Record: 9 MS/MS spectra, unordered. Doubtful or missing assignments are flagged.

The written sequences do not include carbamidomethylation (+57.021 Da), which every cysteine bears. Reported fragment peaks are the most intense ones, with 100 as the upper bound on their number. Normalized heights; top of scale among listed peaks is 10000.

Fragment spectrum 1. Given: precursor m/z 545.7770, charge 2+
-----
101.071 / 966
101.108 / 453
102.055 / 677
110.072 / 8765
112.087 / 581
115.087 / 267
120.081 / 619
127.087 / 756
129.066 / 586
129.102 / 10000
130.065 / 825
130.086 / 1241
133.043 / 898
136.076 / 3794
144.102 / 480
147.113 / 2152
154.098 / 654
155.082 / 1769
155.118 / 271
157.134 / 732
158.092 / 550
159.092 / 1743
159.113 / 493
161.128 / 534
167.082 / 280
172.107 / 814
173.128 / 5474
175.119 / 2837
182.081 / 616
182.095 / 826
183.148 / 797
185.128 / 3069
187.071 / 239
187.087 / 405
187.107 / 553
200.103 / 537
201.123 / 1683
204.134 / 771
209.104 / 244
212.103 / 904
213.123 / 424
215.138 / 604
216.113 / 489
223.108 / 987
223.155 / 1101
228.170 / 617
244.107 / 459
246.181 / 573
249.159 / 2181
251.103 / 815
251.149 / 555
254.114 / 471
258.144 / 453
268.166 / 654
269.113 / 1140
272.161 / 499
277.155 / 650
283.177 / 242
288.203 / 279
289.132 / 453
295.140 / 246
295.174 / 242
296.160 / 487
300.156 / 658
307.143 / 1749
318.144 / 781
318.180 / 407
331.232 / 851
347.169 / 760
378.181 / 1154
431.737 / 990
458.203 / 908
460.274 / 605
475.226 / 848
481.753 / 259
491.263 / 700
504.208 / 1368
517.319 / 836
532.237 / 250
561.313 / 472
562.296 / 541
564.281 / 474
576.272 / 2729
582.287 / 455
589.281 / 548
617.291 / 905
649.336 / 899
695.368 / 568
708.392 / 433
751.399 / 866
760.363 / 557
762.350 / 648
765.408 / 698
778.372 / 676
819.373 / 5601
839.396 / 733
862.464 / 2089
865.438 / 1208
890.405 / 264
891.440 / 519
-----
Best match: QAIESALACK, 90%
Mods: only the fixed ones
Chemical formula: C45H79N13O16S
Bonds covered: 9 of 9
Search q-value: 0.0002
Residues the ladder does not order: none
Fragment ions:
101.071 → a1
101.108 → imm. K
102.055 → imm. E
129.102 → y1-H2O
130.086 → y1-NH3
133.043 → imm. C(cam)
147.113 → y1
172.107 → a2
182.095 → b2-H2O
200.103 → b2
289.132 → y2-H2O
295.174 → b3-H2O
296.160 → b3-NH3
307.143 → y2
378.181 → y3
481.753 → y9^2
491.263 → y4
562.296 → y5
582.287 → b6-H2O
649.336 → y6
695.368 → b7-H2O
760.363 → y7-H2O
778.372 → y7

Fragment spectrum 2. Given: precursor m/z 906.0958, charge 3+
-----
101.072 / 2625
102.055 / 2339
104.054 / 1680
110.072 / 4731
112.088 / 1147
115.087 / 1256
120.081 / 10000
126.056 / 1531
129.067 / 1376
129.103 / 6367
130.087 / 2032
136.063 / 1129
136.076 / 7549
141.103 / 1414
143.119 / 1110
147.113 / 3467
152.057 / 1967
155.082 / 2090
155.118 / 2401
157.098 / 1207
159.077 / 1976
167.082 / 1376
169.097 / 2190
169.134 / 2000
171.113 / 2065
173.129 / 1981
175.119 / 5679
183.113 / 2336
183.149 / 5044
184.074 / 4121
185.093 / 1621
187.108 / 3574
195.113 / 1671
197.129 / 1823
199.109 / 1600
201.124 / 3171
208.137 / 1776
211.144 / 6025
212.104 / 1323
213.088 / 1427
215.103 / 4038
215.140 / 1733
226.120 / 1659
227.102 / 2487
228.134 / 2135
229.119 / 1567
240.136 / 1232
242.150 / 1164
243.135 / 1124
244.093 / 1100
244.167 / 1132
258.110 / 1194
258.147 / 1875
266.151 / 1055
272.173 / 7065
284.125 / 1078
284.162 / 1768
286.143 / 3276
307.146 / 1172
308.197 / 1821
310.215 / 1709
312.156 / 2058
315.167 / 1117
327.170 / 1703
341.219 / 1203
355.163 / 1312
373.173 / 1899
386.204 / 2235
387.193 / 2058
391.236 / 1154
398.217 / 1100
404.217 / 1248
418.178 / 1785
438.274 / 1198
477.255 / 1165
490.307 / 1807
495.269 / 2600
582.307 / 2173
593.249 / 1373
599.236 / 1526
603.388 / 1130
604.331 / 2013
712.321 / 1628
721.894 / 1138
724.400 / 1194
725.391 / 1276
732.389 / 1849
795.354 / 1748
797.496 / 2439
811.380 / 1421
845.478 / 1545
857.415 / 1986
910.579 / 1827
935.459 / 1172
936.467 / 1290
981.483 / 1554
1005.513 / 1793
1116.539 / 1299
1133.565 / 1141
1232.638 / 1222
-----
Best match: S(ph)LEDDGLTVTYPLVQCIQSLQEK, 65%; else SLEDDGLTVT(ph)YPLVQCIQSLQEK, 20%; else SLEDDGLTVTY(ph)PLVQCIQSLQEK, 5%; else SLEDDGLT(ph)VTYPLVQCIQSLQEK, 5%
Fragment ions for the first candidate:
101.072 → imm. Q
102.055 → imm. E
129.103 → y1-H2O
130.087 → y1-NH3
136.076 → imm. Y
147.113 → y1
183.113 → b2-H3PO4
258.147 → y2-H2O
312.156 → b3-H3PO4
386.204 → y3-H2O
387.193 → y3-NH3
404.217 → y3
599.236 → b6-H3PO4
604.331 → y5
712.321 → b7-H3PO4
721.894 → y12^2
732.389 → y6
845.478 → y7
1005.513 → y8
1116.539 → y9-NH3
1133.565 → y9
1232.638 → y10

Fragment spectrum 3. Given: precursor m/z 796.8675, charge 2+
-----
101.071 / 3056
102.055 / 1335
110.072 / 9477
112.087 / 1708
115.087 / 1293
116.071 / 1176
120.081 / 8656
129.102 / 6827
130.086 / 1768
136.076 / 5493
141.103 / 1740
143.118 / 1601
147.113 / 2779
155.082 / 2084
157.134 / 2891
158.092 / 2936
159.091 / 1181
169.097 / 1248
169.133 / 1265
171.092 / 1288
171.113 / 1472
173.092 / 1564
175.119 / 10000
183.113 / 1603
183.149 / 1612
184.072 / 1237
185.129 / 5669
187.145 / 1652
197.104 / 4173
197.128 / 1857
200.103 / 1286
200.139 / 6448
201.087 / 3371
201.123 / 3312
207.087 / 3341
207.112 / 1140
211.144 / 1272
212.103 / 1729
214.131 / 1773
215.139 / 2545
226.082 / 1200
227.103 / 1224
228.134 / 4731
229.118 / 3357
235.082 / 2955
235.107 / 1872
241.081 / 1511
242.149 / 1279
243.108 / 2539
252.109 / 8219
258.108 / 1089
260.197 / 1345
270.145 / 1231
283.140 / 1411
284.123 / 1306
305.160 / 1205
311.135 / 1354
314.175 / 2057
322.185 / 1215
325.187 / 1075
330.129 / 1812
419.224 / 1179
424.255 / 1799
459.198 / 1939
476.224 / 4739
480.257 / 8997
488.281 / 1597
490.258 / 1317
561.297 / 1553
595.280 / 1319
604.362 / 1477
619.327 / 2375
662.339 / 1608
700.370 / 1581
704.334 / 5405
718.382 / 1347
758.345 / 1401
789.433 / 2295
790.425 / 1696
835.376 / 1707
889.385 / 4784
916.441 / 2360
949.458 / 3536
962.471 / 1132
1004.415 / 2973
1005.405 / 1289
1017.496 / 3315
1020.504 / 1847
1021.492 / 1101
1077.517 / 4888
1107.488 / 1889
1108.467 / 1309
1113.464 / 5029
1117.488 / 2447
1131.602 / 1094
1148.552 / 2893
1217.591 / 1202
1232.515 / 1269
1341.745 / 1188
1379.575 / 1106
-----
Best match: GRFDIDMYDASFR, 90%
Mods: none
Chemical formula: C70H101N19O22S
Bonds covered: 10 of 12
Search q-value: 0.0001
Residues the ladder does not order: G1-R2, A10-S11
Fragment ions:
112.087 → imm. R-NH3
120.081 → imm. F
136.076 → imm. Y
158.092 → y1-NH3
175.119 → y1
197.104 → b2-NH3
214.131 → b2
305.160 → y2-NH3
322.185 → y2
459.198 → b4-NH3
476.224 → b4
480.257 → y4
595.280 → y5
704.334 → b6
758.345 → y6
835.376 → b7
889.385 → y7
1004.415 → y8
1113.464 → b9
1117.488 → y9
1232.515 → y10
1379.575 → y11

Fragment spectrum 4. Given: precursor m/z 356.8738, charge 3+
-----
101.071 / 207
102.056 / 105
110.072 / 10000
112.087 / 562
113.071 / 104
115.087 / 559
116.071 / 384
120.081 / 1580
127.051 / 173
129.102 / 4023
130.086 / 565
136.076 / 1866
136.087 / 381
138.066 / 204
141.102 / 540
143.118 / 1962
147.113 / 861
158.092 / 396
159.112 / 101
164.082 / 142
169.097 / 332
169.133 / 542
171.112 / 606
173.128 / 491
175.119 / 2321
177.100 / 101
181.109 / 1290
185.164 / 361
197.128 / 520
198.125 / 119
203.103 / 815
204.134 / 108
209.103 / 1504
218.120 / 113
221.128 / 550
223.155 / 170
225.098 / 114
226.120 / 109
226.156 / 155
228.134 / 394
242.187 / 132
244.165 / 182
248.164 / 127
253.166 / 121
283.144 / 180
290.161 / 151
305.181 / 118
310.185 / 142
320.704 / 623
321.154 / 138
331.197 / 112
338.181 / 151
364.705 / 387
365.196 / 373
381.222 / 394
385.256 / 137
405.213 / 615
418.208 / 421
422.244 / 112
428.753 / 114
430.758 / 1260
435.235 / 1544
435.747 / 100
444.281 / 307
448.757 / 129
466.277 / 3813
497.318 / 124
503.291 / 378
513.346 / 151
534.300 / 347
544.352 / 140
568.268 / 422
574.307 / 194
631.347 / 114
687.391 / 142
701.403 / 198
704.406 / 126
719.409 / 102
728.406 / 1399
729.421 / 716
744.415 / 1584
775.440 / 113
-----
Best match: HAVGLRPYR, 99%
Mods: none
Chemical formula: C48H77N17O11
Bonds covered: 7 of 8
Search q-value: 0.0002
Residues the ladder does not order: L5-R6
Fragment ions:
110.072 → imm. H
112.087 → imm. R-NH3
136.076 → imm. Y
143.118 → int AV-CO
158.092 → y1-NH3
171.112 → int AV
175.119 → y1
181.109 → a2
209.103 → b2
218.120 → y3^2
228.134 → int AVG
290.161 → b3-H2O
321.154 → y2-NH3
338.181 → y2
365.196 → b4
381.222 → y6^2
418.208 → y3-NH3
422.244 → y7-NH3^2
430.758 → y7^2
435.235 → y3
466.277 → y8^2
574.307 → y4-NH3
687.391 → y5-NH3
744.415 → y6-NH3

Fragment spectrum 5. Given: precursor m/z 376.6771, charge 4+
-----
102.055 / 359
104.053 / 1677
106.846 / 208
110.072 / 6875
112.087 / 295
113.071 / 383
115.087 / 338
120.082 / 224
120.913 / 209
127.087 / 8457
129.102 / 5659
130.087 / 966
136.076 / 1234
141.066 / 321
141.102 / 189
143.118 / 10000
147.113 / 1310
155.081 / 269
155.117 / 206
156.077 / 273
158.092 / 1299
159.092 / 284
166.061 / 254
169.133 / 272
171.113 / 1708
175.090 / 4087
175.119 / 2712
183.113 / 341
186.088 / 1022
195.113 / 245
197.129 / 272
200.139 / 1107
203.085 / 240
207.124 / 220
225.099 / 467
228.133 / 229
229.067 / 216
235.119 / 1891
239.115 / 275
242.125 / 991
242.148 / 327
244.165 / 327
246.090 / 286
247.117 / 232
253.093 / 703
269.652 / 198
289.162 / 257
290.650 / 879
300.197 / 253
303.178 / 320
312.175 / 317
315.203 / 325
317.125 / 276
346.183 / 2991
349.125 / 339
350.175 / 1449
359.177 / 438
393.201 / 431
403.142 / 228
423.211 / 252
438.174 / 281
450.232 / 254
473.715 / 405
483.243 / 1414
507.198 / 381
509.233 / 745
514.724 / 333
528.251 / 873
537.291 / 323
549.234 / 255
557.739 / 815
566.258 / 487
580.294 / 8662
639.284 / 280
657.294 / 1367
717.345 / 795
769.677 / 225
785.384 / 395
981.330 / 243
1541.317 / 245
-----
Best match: GLAMNANDHPHGGGR, 99%
Mods: none
Chemical formula: C60H94N24O20S
Bonds covered: 11 of 14
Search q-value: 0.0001
Residues the ladder does not order: G1-L2, N7-D8
Fragment ions:
104.053 → imm. M
110.072 → imm. H
112.087 → imm. R-NH3
143.118 → a2
158.092 → y1-NH3
171.113 → b2
175.090 → int AM-CO
175.119 → y1
186.088 → int NA
203.085 → int AM
207.124 → int HP-CO
225.099 → int DH-CO
235.119 → int HP
242.125 → y5^2
242.148 → b3
246.090 → int MN
253.093 → int DH
289.162 → y3
290.650 → y6^2
317.125 → int AMN
346.183 → y4
359.177 → y7^2
438.174 → int ANDH
473.715 → y9^2
483.243 → y5
509.233 → y10^2
557.739 → y11-NH3^2
566.258 → y11^2
580.294 → y6
717.345 → y7

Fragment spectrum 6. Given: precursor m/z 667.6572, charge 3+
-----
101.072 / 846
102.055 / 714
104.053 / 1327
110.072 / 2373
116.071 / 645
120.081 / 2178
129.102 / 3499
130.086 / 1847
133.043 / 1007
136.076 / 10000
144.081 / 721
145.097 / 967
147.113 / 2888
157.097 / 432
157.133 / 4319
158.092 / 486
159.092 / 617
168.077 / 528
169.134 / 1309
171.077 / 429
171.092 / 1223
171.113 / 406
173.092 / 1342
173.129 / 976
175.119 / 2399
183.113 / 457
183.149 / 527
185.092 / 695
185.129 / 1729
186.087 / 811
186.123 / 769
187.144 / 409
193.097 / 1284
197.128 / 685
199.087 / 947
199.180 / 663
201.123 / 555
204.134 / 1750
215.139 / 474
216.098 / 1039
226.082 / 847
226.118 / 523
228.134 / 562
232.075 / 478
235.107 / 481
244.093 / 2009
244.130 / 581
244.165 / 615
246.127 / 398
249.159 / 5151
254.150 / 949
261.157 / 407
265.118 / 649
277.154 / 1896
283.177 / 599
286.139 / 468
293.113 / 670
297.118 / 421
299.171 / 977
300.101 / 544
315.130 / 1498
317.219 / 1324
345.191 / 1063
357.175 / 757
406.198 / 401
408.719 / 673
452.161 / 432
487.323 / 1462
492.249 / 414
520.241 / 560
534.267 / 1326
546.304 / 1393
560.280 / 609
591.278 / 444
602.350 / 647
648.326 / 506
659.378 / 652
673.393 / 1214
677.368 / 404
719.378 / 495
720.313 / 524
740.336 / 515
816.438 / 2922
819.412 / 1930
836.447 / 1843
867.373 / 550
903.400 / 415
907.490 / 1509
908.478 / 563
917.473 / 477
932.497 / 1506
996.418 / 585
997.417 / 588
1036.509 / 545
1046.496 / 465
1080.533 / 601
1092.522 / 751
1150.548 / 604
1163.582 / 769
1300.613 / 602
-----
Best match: QGMTSPVGYYTPGKPFDR, 90%
Mods: none
Chemical formula: C90H133N23O27S
Bonds covered: 8 of 17
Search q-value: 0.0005
Residues the ladder does not order: Q1-G2, M3-V7, G8-Y9, G13-K14, P15-D17
Fragment ions:
101.072 → a1
104.053 → imm. M
120.081 → imm. F
136.076 → imm. Y
158.092 → a2
168.077 → b2-H2O
175.119 → y1
186.087 → b2
254.150 → int PVG
283.177 → int PGK
286.139 → int TSP
300.101 → b3-NH3
408.719 → y7^2
534.267 → y4
719.378 → y6
740.336 → b8-H2O
816.438 → y7
903.400 → b9-H2O
917.473 → y8
1080.533 → y9
1300.613 → y11

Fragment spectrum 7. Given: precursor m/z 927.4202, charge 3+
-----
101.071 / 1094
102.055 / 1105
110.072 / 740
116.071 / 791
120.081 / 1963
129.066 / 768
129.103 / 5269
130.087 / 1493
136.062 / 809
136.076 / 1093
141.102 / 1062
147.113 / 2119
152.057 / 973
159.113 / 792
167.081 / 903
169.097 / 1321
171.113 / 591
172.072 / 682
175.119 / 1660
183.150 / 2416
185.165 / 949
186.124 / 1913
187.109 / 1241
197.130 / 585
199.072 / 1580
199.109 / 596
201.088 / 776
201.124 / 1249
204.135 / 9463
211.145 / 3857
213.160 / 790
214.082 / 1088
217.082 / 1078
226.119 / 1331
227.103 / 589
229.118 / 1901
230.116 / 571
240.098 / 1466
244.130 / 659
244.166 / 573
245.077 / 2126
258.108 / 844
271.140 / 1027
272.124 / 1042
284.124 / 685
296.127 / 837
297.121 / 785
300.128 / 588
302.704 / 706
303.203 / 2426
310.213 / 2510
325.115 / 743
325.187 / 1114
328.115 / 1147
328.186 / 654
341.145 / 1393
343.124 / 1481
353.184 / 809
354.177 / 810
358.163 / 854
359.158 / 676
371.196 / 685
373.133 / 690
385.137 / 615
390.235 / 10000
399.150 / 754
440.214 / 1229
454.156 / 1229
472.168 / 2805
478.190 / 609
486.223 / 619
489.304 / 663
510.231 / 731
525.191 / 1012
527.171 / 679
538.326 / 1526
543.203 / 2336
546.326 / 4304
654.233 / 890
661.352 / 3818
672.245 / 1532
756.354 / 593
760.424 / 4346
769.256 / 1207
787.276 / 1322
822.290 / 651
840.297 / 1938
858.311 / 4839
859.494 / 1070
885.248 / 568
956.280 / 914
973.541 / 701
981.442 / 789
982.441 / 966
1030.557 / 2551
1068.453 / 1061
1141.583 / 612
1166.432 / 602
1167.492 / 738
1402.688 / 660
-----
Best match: SGS(ph)EEAEDAPLVLDEQGNVVDGVSVGK, 60%; else S(ph)GSEEAEDAPLVLDEQGNVVDGVSVGK, 35%
Fragment ions for the first candidate:
101.071 → imm. Q
102.055 → imm. E
129.103 → y1-H2O
130.087 → y1-NH3
141.102 → int AP-CO
147.113 → y1
169.097 → int AP
172.072 → int GN
183.150 → int PL-CO
185.165 → int LV-CO
186.124 → y2-H2O
187.109 → y2-NH3
201.088 → int EA
201.124 → int LD-CO
204.135 → y2
211.145 → int PL
213.160 → int LV
214.082 → b3-H3PO4
217.082 → int ED-CO
226.119 → int GVS-H2O
229.118 → int LD
230.116 → int EQ-CO
240.098 → int EQ-H2O
244.130 → int GVS
245.077 → int ED
258.108 → int EQ
271.140 → int GNV
272.124 → int VDG
284.124 → int DAP
303.203 → y3
310.213 → int PLV
328.186 → int VLD
343.124 → b4-H3PO4
358.163 → int LDE
359.158 → int DGVS
371.196 → int VVDG
390.235 → y4
472.168 → b5-H3PO4
486.223 → int LDEQ
489.304 → y5
538.326 → int PLVLD
543.203 → b6-H3PO4
546.326 → y6
661.352 → y7
672.245 → b7-H3PO4
760.424 → y8
787.276 → b8-H3PO4
858.311 → b9-H3PO4
859.494 → y9
885.248 → b8
956.280 → b9
973.541 → y10
1030.557 → y11
1068.453 → b11-H3PO4
1141.583 → y12-NH3
1166.432 → b11
1402.688 → y14

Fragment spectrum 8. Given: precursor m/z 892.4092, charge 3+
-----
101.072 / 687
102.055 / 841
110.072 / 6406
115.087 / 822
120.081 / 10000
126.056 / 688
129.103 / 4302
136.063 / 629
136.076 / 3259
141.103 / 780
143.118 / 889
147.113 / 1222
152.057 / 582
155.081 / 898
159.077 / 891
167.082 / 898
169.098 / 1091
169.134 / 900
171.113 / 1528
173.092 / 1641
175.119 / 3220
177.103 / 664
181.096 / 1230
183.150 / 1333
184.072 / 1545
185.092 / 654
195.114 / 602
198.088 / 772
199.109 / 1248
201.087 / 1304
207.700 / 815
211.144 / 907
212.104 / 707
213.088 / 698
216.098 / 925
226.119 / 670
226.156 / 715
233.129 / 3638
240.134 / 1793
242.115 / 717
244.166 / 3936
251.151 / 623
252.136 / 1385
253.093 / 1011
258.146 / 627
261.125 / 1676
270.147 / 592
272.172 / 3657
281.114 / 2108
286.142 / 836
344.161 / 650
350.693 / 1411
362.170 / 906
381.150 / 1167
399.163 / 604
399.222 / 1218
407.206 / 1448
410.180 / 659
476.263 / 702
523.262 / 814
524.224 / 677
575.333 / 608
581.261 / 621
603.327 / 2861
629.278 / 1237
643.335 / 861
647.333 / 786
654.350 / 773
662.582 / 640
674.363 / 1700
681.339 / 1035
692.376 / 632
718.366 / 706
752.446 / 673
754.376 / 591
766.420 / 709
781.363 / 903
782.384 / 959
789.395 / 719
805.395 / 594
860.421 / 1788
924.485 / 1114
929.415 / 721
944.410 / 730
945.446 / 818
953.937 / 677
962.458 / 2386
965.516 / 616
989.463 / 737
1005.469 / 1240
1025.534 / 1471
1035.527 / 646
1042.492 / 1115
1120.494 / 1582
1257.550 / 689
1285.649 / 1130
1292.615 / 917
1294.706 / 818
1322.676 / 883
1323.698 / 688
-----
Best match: NS(ph)GGTIGTNHNSGLPYTSAGNTHLPK, 50%; else NSGGT(ph)IGTNHNSGLPYTSAGNTHLPK, 25%; else NSGGTIGTNHNS(ph)GLPYTSAGNTHLPK, 10%; else something else, 15%
Fragment ions for the first candidate:
110.072 → imm. H
129.103 → y1-H2O
136.076 → imm. Y
147.113 → y1
184.072 → b2-H3PO4
226.156 → y2-H2O
244.166 → y2
399.163 → b5-H3PO4
643.335 → y12^2
692.376 → y6-NH3
766.420 → y7
924.485 → y9
1025.534 → y10
1285.649 → y12
1292.615 → b14-H3PO4

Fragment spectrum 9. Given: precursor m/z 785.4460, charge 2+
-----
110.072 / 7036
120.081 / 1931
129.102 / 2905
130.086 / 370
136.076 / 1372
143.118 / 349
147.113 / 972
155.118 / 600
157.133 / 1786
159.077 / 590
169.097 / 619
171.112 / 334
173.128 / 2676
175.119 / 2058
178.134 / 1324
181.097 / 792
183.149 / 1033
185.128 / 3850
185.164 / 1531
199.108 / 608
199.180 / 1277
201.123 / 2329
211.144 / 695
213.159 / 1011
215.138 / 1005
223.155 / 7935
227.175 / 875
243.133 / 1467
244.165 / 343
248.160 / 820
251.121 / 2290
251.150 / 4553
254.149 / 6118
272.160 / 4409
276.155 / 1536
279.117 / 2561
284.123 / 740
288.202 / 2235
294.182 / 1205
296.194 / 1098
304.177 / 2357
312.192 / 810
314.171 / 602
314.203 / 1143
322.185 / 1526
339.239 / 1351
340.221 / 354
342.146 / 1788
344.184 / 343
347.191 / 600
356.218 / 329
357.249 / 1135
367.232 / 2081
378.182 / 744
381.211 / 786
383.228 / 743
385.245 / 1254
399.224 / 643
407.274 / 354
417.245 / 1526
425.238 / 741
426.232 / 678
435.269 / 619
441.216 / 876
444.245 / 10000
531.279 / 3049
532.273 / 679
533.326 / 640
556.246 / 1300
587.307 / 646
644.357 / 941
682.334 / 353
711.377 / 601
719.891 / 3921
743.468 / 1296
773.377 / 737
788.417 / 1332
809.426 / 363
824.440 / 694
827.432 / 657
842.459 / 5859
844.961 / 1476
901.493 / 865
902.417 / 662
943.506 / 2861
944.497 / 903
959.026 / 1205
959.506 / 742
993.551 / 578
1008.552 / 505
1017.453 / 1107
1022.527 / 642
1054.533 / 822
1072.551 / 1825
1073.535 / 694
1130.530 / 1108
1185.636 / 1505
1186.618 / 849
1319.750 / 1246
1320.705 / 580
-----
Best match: HIAIAAYSPLTAITK, 90%
Mods: none
Chemical formula: C73H120N18O20
Bonds covered: 8 of 14
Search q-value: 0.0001
Residues the ladder does not order: H1-I2, Y7-S8, P9-L10, T11-I13
Fragment ions:
110.072 → imm. H
129.102 → y1-H2O
130.086 → y1-NH3
136.076 → imm. Y
147.113 → y1
223.155 → a2
248.160 → y2
251.150 → b2
294.182 → int PLT-H2O
304.177 → b3-H2O
312.192 → int PLT
322.185 → b3
383.228 → int PLTA
399.224 → int SPLT
407.274 → a4
435.269 → b4
533.326 → y5
743.468 → y7
809.426 → b8-H2O
827.432 → b8
993.551 → y9
1319.750 → y13

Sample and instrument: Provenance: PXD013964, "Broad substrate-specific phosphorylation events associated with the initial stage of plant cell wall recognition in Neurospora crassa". The sample derives from Neurospora crassa. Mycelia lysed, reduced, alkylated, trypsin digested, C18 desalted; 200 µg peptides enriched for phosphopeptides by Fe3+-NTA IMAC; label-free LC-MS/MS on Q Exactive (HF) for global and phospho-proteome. The digesting enzyme was trypsin.